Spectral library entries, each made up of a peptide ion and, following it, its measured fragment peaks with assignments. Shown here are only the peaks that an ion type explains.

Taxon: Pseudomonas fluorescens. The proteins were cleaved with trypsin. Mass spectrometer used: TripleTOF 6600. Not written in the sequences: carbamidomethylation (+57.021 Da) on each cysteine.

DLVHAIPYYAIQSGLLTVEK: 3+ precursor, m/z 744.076
<86.098, 12> (imm. L/I)
<136.077, 11> (imm. Y)
<242.149, 2> (int IQ)
<258.145, 1> (y2-H2O)
<276.156, 2> (y2)
<322.188, 1> (int HAI)
<375.226, 2> (y3)
<424.187, 2> (int PYY)
<465.245, 2> (b4)
<476.269, 13> (y4)
<536.281, 31> (b5)
<536.774, 2> (b9++)
<571.349, 1> (y5-H2O)
<589.349, 6> (y5)
<608.304, 1> (int PYYAI)
<649.367, 73> (b6)
<702.432, 4> (y6)
<759.462, 55> (y7)
<812.446, 1> (b15-H2O++)
<821.433, 1> (b15++)
<828.485, 2> (y8-H2O)
<846.497, 88> (y8)
<909.487, 44> (b8)
<956.545, 4> (y9-H2O)
<957.533, 22> (y9-NH3)
<969.518, 1> (b18-NH3++)
<974.553, 72> (y9)
<1072.550, 34> (b9)
<1087.636, 13> (y10)
<1115.585, 1> (a10)
<1141.664, 1> (y11-NH3)
<1143.586, 100> (b10)
<1158.674, 8> (y11)
<1256.670, 21> (b11)
<1384.724, 3> (b12)
<1471.745, 11> (b13)
<1510.743, 1> (b14-H2O)
<1754.952, 7> (b16)
<1855.986, 2> (b17)
Confidence: 99%

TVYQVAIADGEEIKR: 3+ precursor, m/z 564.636
<136.074, 2> (imm. Y)
<173.129, 15> (a2)
<201.125, 8> (b2)
<292.131, 5> (int YQ)
<656.367, 1> (y5-H2O)
<731.406, 5> (y6)
<846.431, 8> (y7)
<917.469, 14> (y8)
<1030.559, 6> (y9)
<1101.586, 10> (y10)
<1200.661, 4> (y11)
<1328.710, 2> (y12)
<1491.781, 79> (y13)
<1691.905, 100> (parent)
Confidence: 99%